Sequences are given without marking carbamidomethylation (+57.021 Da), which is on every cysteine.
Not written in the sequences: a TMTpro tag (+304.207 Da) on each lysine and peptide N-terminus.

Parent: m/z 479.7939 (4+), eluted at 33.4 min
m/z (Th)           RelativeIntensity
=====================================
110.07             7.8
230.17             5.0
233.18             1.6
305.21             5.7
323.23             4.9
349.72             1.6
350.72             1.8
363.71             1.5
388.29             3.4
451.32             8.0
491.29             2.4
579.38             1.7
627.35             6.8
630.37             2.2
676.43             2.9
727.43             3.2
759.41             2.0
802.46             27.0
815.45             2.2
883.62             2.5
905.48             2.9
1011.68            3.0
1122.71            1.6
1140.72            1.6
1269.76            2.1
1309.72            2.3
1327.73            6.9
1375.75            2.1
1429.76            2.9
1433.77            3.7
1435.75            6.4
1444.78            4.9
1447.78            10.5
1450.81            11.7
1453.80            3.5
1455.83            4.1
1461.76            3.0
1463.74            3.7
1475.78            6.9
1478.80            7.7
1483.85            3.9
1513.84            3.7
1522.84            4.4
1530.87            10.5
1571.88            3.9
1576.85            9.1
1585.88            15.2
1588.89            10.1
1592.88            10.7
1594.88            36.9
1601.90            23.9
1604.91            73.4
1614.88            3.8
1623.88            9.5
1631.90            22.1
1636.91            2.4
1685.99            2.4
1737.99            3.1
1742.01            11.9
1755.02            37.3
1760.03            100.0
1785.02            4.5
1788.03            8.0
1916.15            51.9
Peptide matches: {"WREEQKK": "90%"}
Modified residues: only the fixed ones | Chemical formula: C68[13C]21H145N17[15N]6O22 | Monoisotopic mass: 1915.1461 Da | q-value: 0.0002 | Taxon: Rattus norvegicus | Precursor neutral mass: 1915.146 Da | Residues whose order the peaks leave open: none
Peak annotations: whole tag (305.21), y1 (451.32), b1 (491.29), b2-NH3 (630.37), b3-NH3 (759.41), y2 (883.62), b4 (905.48), y3 (1011.68), y4-H2O (1122.71), y4 (1140.72), y5 (1269.76), parent (1916.15)

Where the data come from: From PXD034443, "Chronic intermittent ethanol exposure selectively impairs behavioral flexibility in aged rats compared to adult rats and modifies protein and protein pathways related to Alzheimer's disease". The sample material stems from Rattus norvegicus. The sample: material: hippocampus; time: young adult (8 weeks old at start); tmt mix: ethanol gavage and water gavage rats; fraction: 11. Protease for the digest: trypsin. Instrument: Q Exactive HF.